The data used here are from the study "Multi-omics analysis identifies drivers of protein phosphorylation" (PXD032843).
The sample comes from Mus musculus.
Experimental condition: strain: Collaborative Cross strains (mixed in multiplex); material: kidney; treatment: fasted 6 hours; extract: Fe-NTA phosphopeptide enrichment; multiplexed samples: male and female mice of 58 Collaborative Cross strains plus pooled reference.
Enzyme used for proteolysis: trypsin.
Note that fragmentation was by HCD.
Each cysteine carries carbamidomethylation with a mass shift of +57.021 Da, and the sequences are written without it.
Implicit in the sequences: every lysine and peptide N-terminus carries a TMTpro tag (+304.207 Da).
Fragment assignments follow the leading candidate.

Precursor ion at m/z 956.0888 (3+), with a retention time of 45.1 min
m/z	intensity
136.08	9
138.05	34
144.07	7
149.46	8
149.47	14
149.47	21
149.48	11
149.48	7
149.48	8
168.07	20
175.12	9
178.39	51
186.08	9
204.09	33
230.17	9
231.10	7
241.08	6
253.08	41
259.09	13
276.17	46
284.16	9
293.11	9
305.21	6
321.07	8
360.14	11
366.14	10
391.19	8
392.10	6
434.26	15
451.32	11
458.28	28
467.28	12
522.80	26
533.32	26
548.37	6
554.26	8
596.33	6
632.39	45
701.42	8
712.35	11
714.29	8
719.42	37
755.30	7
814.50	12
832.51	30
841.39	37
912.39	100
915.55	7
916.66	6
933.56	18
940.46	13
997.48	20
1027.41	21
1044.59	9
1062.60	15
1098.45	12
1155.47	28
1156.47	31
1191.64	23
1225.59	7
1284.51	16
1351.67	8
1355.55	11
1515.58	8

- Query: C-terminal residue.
  That is arginine (R).

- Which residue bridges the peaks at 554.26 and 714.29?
  They sit 160.03 apart, and that matches cysteine (C) with carbamidomethylation (residue mass 160.03).

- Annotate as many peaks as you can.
  y1 +R (175.12), y2 +T (276.17), y3 +D (391.19), y4 +Y (554.26), y5 +C (714.29), y7 +PT (912.39), y8 +D (1027.41), y9 +A (1098.45), y10 +G (1155.47), y11 +E (1284.51), y12 +A (1355.55), y13 +C (1515.58), b1 +E (434.26), b2 +V (533.32), b3 +V (632.39), b4 +S (719.42), b5 +L (832.51), b6 +T (933.56), b7 +E (1062.60), b8 +E (1191.64), b9 +C (1351.67), b4-18 (701.42), b5-18 (814.50), b6-18 (915.55), b7-18 (1044.59), int(TE) (231.10), int(EE-18) (241.08), int(EE) (259.09), int(CC) (321.07), int(TEE) (360.14), int(CCA) (392.10), immonium Y (136.08), intact tag (305.21), y10 13C (1156.47)

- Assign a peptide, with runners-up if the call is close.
  EVVSLTEECCAEGADPTCYDTR [99%]